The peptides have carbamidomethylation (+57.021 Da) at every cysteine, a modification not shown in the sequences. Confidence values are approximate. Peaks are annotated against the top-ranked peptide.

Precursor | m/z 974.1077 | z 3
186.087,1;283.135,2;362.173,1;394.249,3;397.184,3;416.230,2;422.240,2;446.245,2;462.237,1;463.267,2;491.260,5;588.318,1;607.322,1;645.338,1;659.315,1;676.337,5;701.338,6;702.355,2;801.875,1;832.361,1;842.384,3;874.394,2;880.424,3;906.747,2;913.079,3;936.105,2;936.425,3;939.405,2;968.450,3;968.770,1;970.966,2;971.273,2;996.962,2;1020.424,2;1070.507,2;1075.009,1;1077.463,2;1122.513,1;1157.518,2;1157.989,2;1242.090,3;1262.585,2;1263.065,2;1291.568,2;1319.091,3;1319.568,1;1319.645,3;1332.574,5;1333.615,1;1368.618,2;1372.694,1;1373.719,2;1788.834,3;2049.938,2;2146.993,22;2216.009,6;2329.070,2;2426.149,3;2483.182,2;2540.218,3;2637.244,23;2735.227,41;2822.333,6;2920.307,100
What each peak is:
186.087,b2
283.135,b3
397.184,b5
416.230,y4
422.240,int PGGPL
607.322,b7
676.337,b8-H3PO4
701.338,y7
801.875,y16^2
842.384,y17-H2O^2
968.450,y19^2
996.962,y20^2
1020.424,y10
1077.463,y11
1157.518,y23^2
1242.090,y26-H3PO4^2
1262.585,y25^2
1319.568,y27^2
1332.574,y14
1788.834,y18
2049.938,y21
2146.993,y22
2216.009,y23-H3PO4
2329.070,y24-H3PO4
2426.149,y25-H3PO4
2483.182,y26-H3PO4
2540.218,y27-H3PO4
2637.244,y28-H3PO4
2735.227,y28
2920.307,precursor
Call: NAPGGPLS[+79.9663]PGGFSVNRPGTGGMMPGMPGSR (0.99)
PTMs: phosphorylation on S8; Elemental formula: C119H191N38O40PS3; Theoretical neutral mass: 2919.2980 Da; Matched intensity: 77%; Bonds covered: 15 of 29; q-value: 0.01; Measured neutral mass: 2919.301 Da; Stretches of unproven order: N1-A2, P6-L7, S13-V14, N15-R16, P17-T19, G21-M23, P24-M26, P27-R30

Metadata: Recorded for this sample: organism: Hordeum vulgare; strain: Golden Promise; material: embryo; extract: phosphopeptide enrichment (HAMMOC, titania). For digestion, trypsin was used. MS instrument: TripleTOF 5600.